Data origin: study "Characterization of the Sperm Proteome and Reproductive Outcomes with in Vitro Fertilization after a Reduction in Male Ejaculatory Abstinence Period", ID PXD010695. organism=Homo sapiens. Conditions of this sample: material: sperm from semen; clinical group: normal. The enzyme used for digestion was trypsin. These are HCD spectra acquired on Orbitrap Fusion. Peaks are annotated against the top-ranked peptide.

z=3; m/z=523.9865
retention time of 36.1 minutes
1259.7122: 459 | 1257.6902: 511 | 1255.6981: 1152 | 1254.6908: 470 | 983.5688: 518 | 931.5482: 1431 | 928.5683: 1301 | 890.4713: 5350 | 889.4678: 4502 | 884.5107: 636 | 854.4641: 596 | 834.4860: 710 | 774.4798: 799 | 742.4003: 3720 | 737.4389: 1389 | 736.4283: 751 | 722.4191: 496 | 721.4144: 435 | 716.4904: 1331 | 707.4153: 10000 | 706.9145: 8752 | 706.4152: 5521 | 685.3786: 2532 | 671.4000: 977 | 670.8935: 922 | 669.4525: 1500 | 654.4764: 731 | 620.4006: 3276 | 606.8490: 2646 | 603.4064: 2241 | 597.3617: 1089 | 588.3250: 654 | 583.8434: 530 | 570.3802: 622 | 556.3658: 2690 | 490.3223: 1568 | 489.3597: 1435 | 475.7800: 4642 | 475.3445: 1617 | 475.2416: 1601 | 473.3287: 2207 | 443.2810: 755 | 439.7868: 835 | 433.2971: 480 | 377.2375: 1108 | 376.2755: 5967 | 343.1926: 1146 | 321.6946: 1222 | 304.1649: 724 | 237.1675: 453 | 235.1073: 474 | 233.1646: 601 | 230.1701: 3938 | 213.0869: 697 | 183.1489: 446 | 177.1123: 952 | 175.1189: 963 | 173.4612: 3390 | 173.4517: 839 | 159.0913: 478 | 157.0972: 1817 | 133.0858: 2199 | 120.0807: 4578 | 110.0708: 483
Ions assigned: y1 +K[TMT6plex] at 376.2755, y2 +L at 489.3597, y3 +M at 620.4006, y5 +PD[Cation:Na] at 854.4641, y8 2+ +LIL at 597.3617, b1 +[TMT6plex]-F at 377.2375, b2 +L at 490.3223, b3 +I at 603.4064, b4 +L at 716.4904, imm(F) at 120.0807, intact tag at 230.1701
Putative peptide: [TMT6plex]-FLILPDMLK[TMT6plex] with a sodium ion in place of a proton (+21.982 Da) (unlocalised), fairly high
Species: Homo sapiens | Precursor neutral mass: 1568.938 Da